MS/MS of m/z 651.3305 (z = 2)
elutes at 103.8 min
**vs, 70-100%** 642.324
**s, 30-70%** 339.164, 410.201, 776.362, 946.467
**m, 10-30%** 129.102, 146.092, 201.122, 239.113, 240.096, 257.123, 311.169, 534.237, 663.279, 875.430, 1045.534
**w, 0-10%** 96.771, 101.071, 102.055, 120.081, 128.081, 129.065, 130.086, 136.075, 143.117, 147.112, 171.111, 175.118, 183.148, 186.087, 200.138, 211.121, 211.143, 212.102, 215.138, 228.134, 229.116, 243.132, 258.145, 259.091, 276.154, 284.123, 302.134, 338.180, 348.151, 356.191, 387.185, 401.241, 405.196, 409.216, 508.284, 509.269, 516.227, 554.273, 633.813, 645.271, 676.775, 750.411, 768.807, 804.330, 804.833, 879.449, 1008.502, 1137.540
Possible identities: {"QQVAVLEEEEK": "99%"}
PTMs: none | Chemical formula: C55H92N14O22 | Theoretical neutral mass: 1300.6511 Da | Precursor error: -3.5 ppm | Backbone bonds with an ion: 9 of 10 | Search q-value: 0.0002 | Order not shown by the fragments: none
Peak labels:
mz,ion
101.07,a1
102.06,Imm-E
129.10,y1-H2O
130.09,y1-NH3
143.12,int. VA-CO
147.11,y1
171.11,int. VA
200.14,int. QV-CO
215.14,int. LE-CO
228.13,int. QV
239.11,b2-H2O
240.10,b2-NH3
243.13,int. LE
257.12,b2
258.15,y2-H2O
259.09,int. EE
276.15,y2
338.18,b3-H2O
339.16,b3-NH3
356.19,b3
387.19,y3-H2O
405.20,y3
409.22,b4-H2O
410.20,b4-NH3
508.28,b5-H2O
509.27,b5-NH3
516.23,y4-H2O
534.24,y4
642.32,prec-H2O²⁺
645.27,y5-H2O
663.28,y5
750.41,b7-H2O
776.36,y6
875.43,y7
879.45,b8-H2O
946.47,y8
1008.50,b9-H2O
1045.53,y9
1137.54,b10-H2O

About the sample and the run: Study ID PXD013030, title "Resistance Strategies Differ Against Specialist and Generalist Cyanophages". Sample details: organism: Synechococcus; treatment: cyanophage infection. The digesting enzyme was trypsin. Fragmentation: HCD; instrument: Q Exactive.